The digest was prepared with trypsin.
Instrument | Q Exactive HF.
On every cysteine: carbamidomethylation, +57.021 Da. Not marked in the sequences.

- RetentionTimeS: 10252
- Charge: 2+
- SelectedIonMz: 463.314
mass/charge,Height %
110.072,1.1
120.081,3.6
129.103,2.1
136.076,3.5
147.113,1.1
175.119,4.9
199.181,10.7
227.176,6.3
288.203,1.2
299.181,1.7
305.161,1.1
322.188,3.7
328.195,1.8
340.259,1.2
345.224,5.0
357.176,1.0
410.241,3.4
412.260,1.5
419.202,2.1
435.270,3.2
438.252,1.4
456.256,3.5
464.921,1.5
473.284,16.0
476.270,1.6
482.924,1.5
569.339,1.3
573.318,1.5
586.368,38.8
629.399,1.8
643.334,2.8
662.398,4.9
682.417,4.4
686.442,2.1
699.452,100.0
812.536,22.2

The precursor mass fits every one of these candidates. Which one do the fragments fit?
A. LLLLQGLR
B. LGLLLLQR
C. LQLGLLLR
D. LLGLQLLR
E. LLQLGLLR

The answer is A, LLLLQGLR.

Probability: 0.99
Peak labels:
y1	175.119
a2	199.181
b2	227.176
y2	288.203
y3-NH3	328.195
b3	340.259
y3	345.224
y4-NH3	456.256
y4	473.284
y5-NH3	569.339
y5	586.368
y6	699.452
y7	812.536